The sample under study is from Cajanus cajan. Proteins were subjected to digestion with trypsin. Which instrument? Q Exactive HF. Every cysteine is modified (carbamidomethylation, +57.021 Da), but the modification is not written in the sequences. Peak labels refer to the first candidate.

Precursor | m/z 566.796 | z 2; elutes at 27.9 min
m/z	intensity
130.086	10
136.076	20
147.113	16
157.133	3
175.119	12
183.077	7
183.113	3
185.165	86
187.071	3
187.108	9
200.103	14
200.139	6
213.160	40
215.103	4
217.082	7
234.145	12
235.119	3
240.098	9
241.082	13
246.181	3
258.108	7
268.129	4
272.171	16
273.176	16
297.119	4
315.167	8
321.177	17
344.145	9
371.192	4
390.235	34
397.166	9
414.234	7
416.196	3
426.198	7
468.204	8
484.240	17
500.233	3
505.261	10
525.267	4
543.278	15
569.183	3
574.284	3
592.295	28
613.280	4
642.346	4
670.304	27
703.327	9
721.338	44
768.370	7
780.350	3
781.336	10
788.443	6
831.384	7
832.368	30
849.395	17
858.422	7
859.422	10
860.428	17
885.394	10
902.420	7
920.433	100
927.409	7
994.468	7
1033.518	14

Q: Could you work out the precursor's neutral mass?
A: The m/z less the proton mass (1.00728), all multiplied by 2, is 1131.577 Da.

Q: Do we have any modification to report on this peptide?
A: No modifications to list.

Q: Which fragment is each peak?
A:
| m/z | ion |
|---|---|
| 147.113 | y1 |
| 246.181 | y2 |
| 390.235 | y4 |
| 505.261 | y5 |
| 592.295 | y6 |
| 721.338 | y7 |
| 849.395 | y8 |
| 920.433 | y9 |
| 1033.518 | y10 |
| 213.160 | b2 |
| 130.086 | y1-NH3 |
| 574.284 | y6-H2O |
| 703.327 | y7-H2O |
| 831.384 | y8-H2O |
| 832.368 | y8-NH3 |
| 416.196 | y8-H2O²⁺ |
| 902.420 | y9-H2O |
| 185.165 | a2 |
| 187.108 | internal SV |
| 200.103 | internal AQ |
| 217.082 | internal ES |
| 240.098 | internal QE-H2O |
| 258.108 | internal QE |

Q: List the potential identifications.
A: VLAQESDGSVK (prob. 0.99)
Likely co-fragmented peptide: AKDVEVQEQGEYSSK, charge 3, m/z 566.27; its peaks: b2 200.139, y2 234.145, b3 315.167, y3 321.177, b4 414.234, y4 484.240, b5 543.278, y5 613.280, b6 642.346, y6 670.304, y8 927.409